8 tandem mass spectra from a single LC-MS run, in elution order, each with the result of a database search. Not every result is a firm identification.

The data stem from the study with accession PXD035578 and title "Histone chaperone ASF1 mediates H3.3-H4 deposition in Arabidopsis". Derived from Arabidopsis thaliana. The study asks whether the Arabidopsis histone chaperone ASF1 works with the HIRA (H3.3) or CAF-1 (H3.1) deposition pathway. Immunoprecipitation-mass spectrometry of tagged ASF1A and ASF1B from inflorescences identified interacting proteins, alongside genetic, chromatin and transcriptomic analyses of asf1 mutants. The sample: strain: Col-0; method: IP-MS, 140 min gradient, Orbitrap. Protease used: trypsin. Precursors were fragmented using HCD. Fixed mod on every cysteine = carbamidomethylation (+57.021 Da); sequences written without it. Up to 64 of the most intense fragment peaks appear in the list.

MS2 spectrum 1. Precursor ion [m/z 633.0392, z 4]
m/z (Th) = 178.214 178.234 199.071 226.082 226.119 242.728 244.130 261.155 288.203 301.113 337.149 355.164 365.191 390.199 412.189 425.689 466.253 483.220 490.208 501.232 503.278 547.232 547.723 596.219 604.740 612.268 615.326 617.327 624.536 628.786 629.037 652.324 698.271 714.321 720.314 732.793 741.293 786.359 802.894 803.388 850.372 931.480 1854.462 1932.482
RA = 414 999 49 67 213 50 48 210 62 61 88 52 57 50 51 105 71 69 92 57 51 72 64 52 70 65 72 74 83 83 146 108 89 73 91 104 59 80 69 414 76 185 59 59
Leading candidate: ENKEETHENN[+0.9840]GESVKGENLENK
Match probability: 80%
Alternative assignments: ENKEETHEN[+0.9840]NGESVKGENLENK, probability 10%
Observed mass: 2528.128 Da
Fragment assignments for the leading candidate: 226.082 b2-H2O; 244.130 y2-NH3; 261.155 y2; 301.113 internal-GEN; 355.164 b3-NH3; 390.199 y3; 425.689 b7-H2O++; 466.253 y8++; 483.220 b4-H2O; 490.208 b8-H2O++; 501.232 b4; 503.278 y4; 547.232 b9-H2O++; 547.723 b9-NH3++; 604.740 b10-H2O++; 612.268 b5-H2O; 617.327 y5; 628.786 prec-NH3++++; 629.037 prec-NH3++++ isotope; 652.324 y12++; 698.271 b12-NH3++; 741.293 b13-H2O++; 786.359 y7-NH3; 803.388 y7; 850.372 b7-H2O; 931.480 y8

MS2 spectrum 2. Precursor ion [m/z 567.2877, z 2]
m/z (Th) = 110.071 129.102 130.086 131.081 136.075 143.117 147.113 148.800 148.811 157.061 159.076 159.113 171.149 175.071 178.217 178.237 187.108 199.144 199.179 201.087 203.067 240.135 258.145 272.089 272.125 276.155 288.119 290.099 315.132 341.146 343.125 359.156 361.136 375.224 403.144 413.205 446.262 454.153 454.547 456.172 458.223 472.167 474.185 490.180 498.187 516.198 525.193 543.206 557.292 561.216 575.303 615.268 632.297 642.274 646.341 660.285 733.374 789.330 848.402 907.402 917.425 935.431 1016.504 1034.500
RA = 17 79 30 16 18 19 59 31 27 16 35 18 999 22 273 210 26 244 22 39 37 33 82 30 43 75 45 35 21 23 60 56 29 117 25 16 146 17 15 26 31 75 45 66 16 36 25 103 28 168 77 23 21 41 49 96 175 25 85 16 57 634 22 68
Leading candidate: VVSDSAEAVEK
Match probability: 99%
Alternative assignments: none in contention
Modifications: none
Precursor error: -0.3 ppm
Intensity explained: 68%
Observed mass: 1132.561 Da
Termini: one end was not made by the enzyme
Fragment assignments: 129.102 y1-H2O; 130.086 y1-NH3; 131.081 internal-SA-CO; 147.113 y1; 159.076 internal-SA; 159.113 internal-VS-CO; 171.149 a2; 175.071 internal-SD-CO; 187.108 internal-VS; 199.144 b2; 201.087 internal-AE; 203.067 internal-SD; 258.145 y2-H2O; 272.089 internal-SDS-H2O; 272.125 internal-AEA; 276.155 y2; 288.119 internal-SAE; 290.099 internal-SDS; 359.156 internal-SAEA; 361.136 internal-SDSA; 375.224 y3; 403.144 internal-DSAE; 446.262 y4; 557.292 y5-H2O; 575.303 y5; 646.341 y6; 733.374 y7; 848.402 y8; 917.425 y9-H2O; 935.431 y9; 1034.500 y10

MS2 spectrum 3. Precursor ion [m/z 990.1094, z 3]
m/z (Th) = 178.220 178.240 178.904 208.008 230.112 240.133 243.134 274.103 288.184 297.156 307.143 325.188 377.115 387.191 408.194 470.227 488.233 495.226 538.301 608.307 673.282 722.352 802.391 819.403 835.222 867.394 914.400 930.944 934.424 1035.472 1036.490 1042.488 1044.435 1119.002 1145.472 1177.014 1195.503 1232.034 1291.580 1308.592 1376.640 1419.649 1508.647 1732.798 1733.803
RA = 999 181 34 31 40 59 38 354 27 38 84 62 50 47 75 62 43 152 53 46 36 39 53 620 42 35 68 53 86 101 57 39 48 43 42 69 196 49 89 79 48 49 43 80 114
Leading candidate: SGELTQDSCEKPGAAQICTDPNLSTCK picked at isotope +1
Match probability: 98%
Alternative assignments: none in contention
Modifications: only the fixed ones
Intensity explained: 60%
Observed mass: 2967.306 Da (M+1 peak)
Fragment assignments: 230.112 internal-TQ; 243.134 internal-EL; 274.103 b3; 297.156 internal-PGAA; 307.143 y2; 325.188 internal-PNL; 377.115 internal-SCE; 387.191 b4; 408.194 y3; 470.227 b5-H2O; 488.233 b5; 495.226 y4; 538.301 internal-PGAAQI; 608.307 y5; 722.352 y6; 802.391 y7-NH3; 819.403 y7; 930.944 y17++; 934.424 y8; 1035.472 y9; 1119.002 y20++; 1195.503 y10; 1232.034 y22-NH3++; 1291.580 y11-NH3; 1308.592 y11; 1419.649 y12-NH3; 1732.798 y16; 1733.803 y16 isotope

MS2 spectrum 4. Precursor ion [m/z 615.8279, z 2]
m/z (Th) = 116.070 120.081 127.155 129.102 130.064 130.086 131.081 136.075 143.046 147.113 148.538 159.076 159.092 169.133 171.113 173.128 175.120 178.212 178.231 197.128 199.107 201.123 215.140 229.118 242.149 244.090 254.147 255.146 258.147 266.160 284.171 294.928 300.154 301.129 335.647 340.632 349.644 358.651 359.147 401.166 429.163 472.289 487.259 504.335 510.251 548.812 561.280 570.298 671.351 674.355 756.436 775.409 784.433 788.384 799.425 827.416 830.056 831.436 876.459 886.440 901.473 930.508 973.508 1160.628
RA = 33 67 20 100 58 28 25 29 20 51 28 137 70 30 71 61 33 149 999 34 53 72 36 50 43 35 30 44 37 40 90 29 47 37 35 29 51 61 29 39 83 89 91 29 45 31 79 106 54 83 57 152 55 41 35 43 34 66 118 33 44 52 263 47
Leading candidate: TGVPTTINYHK
Match probability: 99%
Alternative assignments: none in contention
Modifications: none
Precursor error: +0.7 ppm
Intensity explained: 30%
Observed mass: 1229.641 Da
Termini: one end was not made by the enzyme
Fragment assignments: 129.102 y1-H2O; 130.086 y1-NH3; 131.081 a2; 136.075 Imm-Y; 147.113 y1; 159.076 b2; 254.147 internal-GVP; 258.147 b3; 266.160 y2-H2O; 284.171 y2; 300.154 internal-PTT; 487.259 y8++; 561.280 y4; 674.355 y5; 775.409 y6; 876.459 y7; 973.508 y8

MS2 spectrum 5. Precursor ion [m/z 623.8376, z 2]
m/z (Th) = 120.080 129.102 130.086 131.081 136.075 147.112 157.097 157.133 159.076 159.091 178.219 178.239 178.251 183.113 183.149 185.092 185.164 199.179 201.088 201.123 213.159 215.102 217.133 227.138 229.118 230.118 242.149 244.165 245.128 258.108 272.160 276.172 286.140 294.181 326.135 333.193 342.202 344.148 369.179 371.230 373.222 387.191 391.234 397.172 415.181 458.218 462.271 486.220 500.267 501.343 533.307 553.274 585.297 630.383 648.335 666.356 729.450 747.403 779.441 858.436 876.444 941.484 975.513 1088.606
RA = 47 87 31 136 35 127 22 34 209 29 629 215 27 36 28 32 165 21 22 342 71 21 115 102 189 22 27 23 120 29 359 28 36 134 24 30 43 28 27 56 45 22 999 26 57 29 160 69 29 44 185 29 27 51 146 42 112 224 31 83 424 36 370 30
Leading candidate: SAIVQ[+0.9840]VDAAPFK
Match probability: 99%
Alternative assignments: none in contention
Modifications: deamidation on Q5
Precursor error: +0.1 ppm
Intensity explained: 73%
Observed mass: 1245.661 Da
Fragment assignments: 120.080 Imm-F; 129.102 y1-H2O; 130.086 y1-NH3; 131.081 a2; 147.112 y1; 159.076 b2; 185.164 internal-IV-CO; 201.123 internal-VQ[+0.9840]-CO; 213.159 internal-IV; 215.102 internal-VD; 217.133 internal-PF-CO; 229.118 internal-VQ[+0.9840]; 244.165 a3; 245.128 internal-PF; 258.108 internal-DAA; 272.160 b3; 276.172 y2-H2O; 286.140 internal-VDA; 294.181 y2; 342.202 internal-IVQ[+0.9840]; 371.230 b4; 373.222 y3-H2O; 391.234 y3; 415.181 internal-Q[+0.9840]VDA; 462.271 y4; 500.267 b5; 533.307 y5; 648.335 y6; 747.403 y7; 858.436 y8-H2O; 876.444 y8; 975.513 y9; 1088.606 y10

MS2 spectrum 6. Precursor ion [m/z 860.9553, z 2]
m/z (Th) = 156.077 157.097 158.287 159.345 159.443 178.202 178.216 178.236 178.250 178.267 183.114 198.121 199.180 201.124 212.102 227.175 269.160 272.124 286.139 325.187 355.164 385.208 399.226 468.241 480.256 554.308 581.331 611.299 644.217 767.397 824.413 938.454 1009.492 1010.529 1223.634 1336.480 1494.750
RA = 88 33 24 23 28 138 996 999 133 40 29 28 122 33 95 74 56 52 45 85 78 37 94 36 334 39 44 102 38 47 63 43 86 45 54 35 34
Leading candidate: LLGDVTIANGGVMPNIH
Match probability: 99%
Alternative assignments: none in contention
Modifications: none
Precursor error: -1.0 ppm
Intensity explained: 34%
Observed mass: 1719.896 Da
Termini: one end was not made by the enzyme
Fragment assignments: 156.077 y1; 199.180 a2; 227.175 b2; 269.160 y2; 272.124 internal-GDV; 286.139 internal-LGD; 325.187 internal-PNI; 385.208 internal-LGDV; 399.226 b4; 480.256 y4; 581.331 b6-H2O; 611.299 y5; 767.397 y7; 824.413 y8; 938.454 y9; 1009.492 y10; 1223.634 y12; 1494.750 y15

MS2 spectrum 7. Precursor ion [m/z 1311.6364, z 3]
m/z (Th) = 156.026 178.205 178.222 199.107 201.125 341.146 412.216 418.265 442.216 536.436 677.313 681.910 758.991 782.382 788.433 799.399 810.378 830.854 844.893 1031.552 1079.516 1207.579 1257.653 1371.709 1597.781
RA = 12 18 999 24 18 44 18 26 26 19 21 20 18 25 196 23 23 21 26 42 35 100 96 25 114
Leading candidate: ATASVTPQHWQPNSGLLM[+15.9949]ANDVPENPEGSVPCIALSK picked at isotope +1
Match probability: 55%
Alternative assignments: none in contention
Observed mass: 3931.887 Da (M+1 peak)
Fragment assignments: 201.125 y4-NH3++; 341.146 internal-PEN; 412.216 b5-H2O; 418.265 y4; 677.313 internal-PQHWQ; 788.433 y7; 799.399 y15++; 1031.552 y10; 1079.516 b10; 1207.579 b11; 1257.653 y12; 1371.709 y13; 1597.781 y15

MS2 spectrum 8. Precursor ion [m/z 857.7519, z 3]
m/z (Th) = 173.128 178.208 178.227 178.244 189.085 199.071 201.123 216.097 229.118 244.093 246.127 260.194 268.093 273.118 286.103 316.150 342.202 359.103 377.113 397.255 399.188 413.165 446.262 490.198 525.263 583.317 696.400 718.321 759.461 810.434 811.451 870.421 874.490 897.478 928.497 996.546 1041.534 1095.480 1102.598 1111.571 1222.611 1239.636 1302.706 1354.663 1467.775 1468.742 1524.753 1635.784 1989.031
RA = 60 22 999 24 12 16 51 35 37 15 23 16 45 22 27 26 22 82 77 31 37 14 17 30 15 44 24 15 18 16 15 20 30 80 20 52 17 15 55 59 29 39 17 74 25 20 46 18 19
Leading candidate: DTCIVELSQGLDQDVSNLGEHIK picked at isotope +1
Match probability: 99%
Alternative assignments: none in contention
Modifications: only the fixed ones
Intensity explained: 33%
Observed mass: 2570.234 Da (M+1 peak)
Fragment assignments: 189.085 a2; 199.071 b2-H2O; 260.194 y2; 273.118 internal-SQG; 342.202 internal-IVE; 359.103 b3-H2O; 377.113 b3; 397.255 y3; 490.198 b4; 583.317 y5; 696.400 y6; 718.321 b6; 810.434 y7; 870.421 y16++; 897.478 y8; 996.546 y9; 1111.571 y10; 1222.611 y11-NH3; 1239.636 y11; 1354.663 y12; 1524.753 y14; 1635.784 y15-NH3